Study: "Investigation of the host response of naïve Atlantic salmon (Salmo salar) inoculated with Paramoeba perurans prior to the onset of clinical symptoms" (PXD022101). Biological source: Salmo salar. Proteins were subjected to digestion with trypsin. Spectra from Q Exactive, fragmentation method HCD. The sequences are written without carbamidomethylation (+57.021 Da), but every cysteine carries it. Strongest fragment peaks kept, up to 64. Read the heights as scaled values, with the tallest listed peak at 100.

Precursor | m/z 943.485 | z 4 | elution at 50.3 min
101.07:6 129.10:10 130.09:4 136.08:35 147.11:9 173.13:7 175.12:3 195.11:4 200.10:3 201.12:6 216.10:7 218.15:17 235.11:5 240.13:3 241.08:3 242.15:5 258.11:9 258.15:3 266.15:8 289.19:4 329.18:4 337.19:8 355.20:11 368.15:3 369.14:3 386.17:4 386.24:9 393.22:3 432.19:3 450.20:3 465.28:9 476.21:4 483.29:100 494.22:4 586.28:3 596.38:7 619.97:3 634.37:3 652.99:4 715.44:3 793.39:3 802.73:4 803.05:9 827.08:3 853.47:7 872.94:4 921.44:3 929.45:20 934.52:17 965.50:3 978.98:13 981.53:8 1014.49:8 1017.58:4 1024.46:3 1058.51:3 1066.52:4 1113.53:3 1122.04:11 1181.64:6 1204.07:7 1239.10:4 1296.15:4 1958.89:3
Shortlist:
#1 KSQLGQDVNDRITESADVASQYAISLQEQLPPAAK 0.45
#2 KSQLGQDVNDRITESADVASQYAISIQEQLPPAAK 0.45
Assignments, taking the likeliest candidate: imm(Q) = 101.07, y1-H2O = 129.10, y1-NH3 = 130.09, imm(Y) = 136.08, y1 = 147.11, int. PP = 195.11, y2-NH3 = 201.12, int. SQ = 216.10, y2 = 218.15, int. YA = 235.11, int. PAA = 240.13, y5²⁺ = 242.15, int. QE = 258.11, int. PPA = 266.15, y3 = 289.19, int. SQL = 329.18, int. PPAA = 337.19, int. QEQ-H2O = 368.15, int. QEQ = 386.17, y4 = 386.24, int. ASQY = 450.20, y5 = 483.29, y6 = 596.38, b17³⁺ = 619.97, b18³⁺ = 652.99, b22³⁺ = 802.73, y8 = 853.47, b17²⁺ = 929.45, b18²⁺ = 978.98, y9 = 981.53, b19²⁺ = 1014.49, b21-NH3²⁺ = 1113.53, b21²⁺ = 1122.04, y11 = 1181.64, b23²⁺ = 1239.10